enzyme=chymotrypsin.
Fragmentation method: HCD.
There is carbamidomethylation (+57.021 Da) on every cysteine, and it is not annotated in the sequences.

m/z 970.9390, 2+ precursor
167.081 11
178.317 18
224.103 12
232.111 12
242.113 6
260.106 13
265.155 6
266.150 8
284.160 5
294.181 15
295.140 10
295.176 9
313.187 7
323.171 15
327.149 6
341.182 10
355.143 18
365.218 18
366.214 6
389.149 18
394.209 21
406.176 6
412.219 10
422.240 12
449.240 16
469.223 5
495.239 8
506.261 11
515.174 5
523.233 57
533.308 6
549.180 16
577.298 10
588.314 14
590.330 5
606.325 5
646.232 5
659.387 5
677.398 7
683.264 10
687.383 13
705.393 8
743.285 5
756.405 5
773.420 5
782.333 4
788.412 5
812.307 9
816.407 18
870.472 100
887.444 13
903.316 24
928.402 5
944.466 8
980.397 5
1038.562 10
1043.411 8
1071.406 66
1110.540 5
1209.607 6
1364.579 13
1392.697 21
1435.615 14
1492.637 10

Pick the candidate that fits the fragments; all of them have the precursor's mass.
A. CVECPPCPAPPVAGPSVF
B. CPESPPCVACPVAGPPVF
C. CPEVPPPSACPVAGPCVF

It is A, CVECPPCPAPPVAGPSVF. Totals of matched b and y ions: 18 for A, 1 for B and 1 for C.

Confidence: near certain
Interpreted peaks:
| m/z | ion |
|---|---|
| 224.103 | GPS-H2O internal |
| 232.111 | a2 |
| 242.113 | GPS internal |
| 260.106 | b2 |
| 265.155 | y2 |
| 266.150 | PAP internal |
| 284.160 | PSV internal |
| 294.181 | PPV internal |
| 341.182 | GPSV internal |
| 355.143 | CPP internal |
| 365.218 | APPV internal |
| 389.149 | b3 |
| 422.240 | PPVAG internal |
| 449.240 | y4 |
| 506.261 | y5 |
| 515.174 | CPPC internal |
| 523.233 | PPCPA internal |
| 533.308 | PAPPVA internal |
| 549.180 | b4 |
| 577.298 | y6 |
| 646.232 | b5 |
| 743.285 | b6 |
| 773.420 | y8 |
| 870.472 | y9 |
| 903.316 | b7 |
| 1038.562 | y11 |
| 1043.411 | a9 |
| 1071.406 | b9 |
| 1364.579 | b12 |
| 1392.697 | y14 |
| 1435.615 | b13 |
| 1492.637 | b14 |